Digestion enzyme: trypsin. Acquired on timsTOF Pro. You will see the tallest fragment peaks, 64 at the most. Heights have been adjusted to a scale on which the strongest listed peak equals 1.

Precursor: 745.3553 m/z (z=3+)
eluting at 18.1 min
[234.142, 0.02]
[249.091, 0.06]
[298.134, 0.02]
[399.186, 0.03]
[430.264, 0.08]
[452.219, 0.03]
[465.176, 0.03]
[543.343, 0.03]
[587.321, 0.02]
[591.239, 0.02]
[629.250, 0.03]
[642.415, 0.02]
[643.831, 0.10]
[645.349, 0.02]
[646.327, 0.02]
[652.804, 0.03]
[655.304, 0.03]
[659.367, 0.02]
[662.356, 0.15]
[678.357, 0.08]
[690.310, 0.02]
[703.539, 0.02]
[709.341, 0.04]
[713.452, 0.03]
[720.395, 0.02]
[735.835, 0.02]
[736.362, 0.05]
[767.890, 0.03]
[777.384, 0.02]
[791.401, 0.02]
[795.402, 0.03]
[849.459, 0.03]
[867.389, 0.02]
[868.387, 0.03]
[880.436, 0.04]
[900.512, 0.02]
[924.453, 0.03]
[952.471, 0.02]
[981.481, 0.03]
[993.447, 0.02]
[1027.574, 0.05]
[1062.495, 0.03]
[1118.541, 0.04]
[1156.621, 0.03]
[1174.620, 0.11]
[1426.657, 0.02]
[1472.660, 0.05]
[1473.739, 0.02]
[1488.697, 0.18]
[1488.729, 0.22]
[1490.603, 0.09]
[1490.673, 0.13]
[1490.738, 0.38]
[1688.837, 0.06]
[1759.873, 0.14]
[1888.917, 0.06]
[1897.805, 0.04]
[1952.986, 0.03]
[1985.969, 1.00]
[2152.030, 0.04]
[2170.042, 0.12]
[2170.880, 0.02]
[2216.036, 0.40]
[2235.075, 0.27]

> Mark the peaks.
1985.97: y19 | 662.36: y6 | 1759.87: y17 | 1688.84: y16 | 249.09: b2 | 1888.92: y18 | 880.44: y17²⁺ | 1118.54: y10 | 399.19: internal-TPEA | 652.80: y12²⁺ | 981.48: y9 | 629.25: b6-H2O | 924.45: y8 | 777.38: y7

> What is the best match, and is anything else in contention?
M[Oxidation]TPEATALVADHGFDPVYGAR
Reliability: secure

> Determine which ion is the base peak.
m/z 1985.969 is due to y19, that is, the last 19 residues (PEATALVADHGFDPVYGAR), charge 1+.

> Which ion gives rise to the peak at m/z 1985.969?
Peak at m/z 1985.969, assigned y19: the last 19 residues (PEATALVADHGFDPVYGAR), charge 1+.

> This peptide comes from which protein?
Chaperone protein ClpB (clpB, B2UQD4), residues 795 to 815.

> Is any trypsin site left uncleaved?
Missed sites: 0.